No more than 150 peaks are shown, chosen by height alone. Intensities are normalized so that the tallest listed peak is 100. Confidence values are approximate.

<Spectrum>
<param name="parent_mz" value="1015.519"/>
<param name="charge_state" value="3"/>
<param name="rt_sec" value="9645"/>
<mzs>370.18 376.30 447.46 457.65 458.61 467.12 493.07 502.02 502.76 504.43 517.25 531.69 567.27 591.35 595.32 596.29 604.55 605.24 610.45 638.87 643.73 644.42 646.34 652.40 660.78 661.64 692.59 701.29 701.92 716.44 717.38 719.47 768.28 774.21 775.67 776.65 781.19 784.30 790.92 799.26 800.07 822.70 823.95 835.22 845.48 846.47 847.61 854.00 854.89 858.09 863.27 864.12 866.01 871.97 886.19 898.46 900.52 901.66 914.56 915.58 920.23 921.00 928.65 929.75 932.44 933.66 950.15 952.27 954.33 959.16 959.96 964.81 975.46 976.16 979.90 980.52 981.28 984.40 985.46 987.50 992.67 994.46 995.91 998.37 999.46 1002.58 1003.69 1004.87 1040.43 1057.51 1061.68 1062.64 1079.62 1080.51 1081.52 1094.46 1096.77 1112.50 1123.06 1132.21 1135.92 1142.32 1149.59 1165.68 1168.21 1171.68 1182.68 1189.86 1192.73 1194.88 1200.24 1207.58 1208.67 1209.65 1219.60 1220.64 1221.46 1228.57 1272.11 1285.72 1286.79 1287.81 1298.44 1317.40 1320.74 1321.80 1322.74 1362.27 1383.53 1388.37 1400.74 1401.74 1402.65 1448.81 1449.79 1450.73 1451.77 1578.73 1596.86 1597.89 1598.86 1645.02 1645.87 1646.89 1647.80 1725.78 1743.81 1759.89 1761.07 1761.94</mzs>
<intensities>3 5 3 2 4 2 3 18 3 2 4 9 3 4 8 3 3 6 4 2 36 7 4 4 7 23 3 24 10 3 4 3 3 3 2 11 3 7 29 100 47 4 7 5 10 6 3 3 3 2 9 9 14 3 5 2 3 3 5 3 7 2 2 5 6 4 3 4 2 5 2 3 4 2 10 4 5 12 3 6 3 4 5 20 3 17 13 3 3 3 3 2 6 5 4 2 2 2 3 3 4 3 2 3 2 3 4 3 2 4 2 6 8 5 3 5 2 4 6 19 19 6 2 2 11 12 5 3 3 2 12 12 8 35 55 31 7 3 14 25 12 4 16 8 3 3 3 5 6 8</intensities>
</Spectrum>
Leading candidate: (+229.16)-TGEEAQSFQLQPVDPWPEGQSQK(+229.16), near certain
Chemical formula: C129[13C]8H208N32[15N]2O44
Monoisotopic mass: 3043.5293 Da
Explained intensity: 35%
Backbone bonds with an ion: 17 of 22
From protein: Zinc finger and SCAN domain-containing protein 20 (ZSCAN20, P17040)
Organism: Homo sapiens
Neutral mass: 3043.535 Da
Order taken from the database: T1-E3, P12-V13, P15-W16, P17-E18
Explained peaks: 376.30 y(1), 502.02 y(7)²⁺, 504.43 y(2), 517.25 b(3), 591.35 y(3), 643.73 y(9)²⁺, 646.34 b(4), 717.38 b(5), 719.47 y(4), 776.65 y(5), 799.26 y(12)²⁺, 845.48 b(6), 846.47 b(6) M+1, 863.27 y(13)²⁺, 932.44 b(7), 1002.58 y(7), 1003.69 y(7) M+1, 1079.62 b(8), 1080.51 b(8) M+1, 1171.68 y(8)-NH3, 1207.58 b(9), 1285.72 y(9), 1286.79 y(9) M+1, 1320.74 b(10), 1400.74 y(10), 1401.74 y(10) M+1, 1448.81 b(11), 1596.86 y(12), 1759.89 b(14)

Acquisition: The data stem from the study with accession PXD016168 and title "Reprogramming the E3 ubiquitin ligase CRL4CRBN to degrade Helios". Sample origin: Homo sapiens. Experimental condition: run type: fraction series; strain: Jurkat; material: cells; health: T-cell acute lymphoblastic leukemia cell line; time: 4 hours; tmt channels: vehicle (DMSO) x3, ALV1 1 µM, ALV2 1 µM; fraction: 19. Digestion enzyme: trypsin. Instrument: Orbitrap Fusion Lumos (fragmentation by CID). Fragment masses are of low resolution, good to about 0.5 m/z.